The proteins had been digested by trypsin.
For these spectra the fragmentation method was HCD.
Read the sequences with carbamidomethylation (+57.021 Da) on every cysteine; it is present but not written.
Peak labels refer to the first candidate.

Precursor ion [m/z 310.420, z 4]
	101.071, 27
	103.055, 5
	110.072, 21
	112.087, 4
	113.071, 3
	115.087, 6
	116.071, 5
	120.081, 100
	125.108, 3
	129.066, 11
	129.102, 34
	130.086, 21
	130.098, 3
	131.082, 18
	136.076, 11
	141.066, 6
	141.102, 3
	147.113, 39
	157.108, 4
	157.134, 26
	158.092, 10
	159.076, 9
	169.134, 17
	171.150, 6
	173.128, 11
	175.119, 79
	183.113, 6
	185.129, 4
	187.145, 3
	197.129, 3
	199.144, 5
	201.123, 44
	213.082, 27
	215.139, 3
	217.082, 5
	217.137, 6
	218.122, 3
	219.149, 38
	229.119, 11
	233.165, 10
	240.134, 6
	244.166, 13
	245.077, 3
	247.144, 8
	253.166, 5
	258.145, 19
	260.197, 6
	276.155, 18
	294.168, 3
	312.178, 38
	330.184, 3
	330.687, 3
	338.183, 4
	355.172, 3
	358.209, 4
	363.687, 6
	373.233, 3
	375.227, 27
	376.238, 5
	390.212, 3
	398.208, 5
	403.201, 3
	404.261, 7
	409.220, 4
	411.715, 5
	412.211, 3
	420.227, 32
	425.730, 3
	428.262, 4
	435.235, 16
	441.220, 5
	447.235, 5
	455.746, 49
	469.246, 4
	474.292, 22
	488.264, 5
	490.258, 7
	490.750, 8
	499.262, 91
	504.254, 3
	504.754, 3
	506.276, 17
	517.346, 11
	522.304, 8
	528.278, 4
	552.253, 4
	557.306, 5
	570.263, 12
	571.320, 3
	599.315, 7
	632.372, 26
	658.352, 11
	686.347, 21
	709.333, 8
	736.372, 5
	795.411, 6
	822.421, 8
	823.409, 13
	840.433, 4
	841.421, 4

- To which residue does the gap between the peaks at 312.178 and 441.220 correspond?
  The observed gap, 129.042, agrees with the residue mass of glutamate (E), 129.043.

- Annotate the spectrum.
  y1 (175.119) | y2 (312.178) | y3 (441.220) | y4 (570.263) | y5²⁺ (363.687) | y6²⁺ (420.227) | y7²⁺ (455.746) | y8²⁺ (499.262) | b2 (129.066) | y1-H2O (157.108) | y1-NH3 (158.092) | y2-H2O (294.168) | y4-H2O (552.253) | y5-NH3 (709.333) | y5-NH3²⁺ (355.172) | y6-NH3 (822.421) | y6-NH3²⁺ (411.715) | y7-NH3²⁺ (447.235) | y8-H2O²⁺ (490.258) | y8-NH3²⁺ (490.750) | a2 (101.071) | int(SALR) (428.262) | int(LREE) (528.278) | imm. H (110.072) | imm. R-NH3 (112.087)

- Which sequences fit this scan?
  GALSALREEHR (0.99)

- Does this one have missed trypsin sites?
  1; cleavage was missed after R7.

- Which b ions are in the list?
  b2.

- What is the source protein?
  Hepatocyte growth factor-regulated tyrosine kinase substrate (HGS, O14964, Homo sapiens), residues 482 to 492.

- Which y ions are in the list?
  y1, y2, y3, y4, y5, y6, y7 and y8.